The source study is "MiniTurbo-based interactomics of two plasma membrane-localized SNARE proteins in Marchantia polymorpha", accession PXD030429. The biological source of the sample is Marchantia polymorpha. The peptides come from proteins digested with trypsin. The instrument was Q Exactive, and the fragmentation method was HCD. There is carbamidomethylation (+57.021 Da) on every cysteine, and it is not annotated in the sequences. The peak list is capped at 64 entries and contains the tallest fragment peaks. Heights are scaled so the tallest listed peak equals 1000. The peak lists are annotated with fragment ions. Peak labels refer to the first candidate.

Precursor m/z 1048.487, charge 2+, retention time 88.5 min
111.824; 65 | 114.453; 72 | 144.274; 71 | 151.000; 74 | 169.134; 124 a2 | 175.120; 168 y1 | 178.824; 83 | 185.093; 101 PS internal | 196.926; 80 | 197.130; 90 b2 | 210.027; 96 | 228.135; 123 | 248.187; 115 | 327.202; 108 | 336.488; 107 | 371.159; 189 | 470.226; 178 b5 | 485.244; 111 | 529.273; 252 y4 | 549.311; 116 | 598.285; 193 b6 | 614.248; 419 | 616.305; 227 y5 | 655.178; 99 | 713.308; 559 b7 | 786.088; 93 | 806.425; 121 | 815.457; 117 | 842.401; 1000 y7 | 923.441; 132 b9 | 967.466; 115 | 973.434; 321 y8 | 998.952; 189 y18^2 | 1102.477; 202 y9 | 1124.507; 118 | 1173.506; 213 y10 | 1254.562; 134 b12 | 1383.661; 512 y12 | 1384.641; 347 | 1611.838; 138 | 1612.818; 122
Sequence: VPSADQDPLAEMPESPQER [very high]
Chemical formula: C87H138N24O34S | Calculated monoisotopic mass: 2094.9528 Da | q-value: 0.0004 | Neutral mass: 2094.959 Da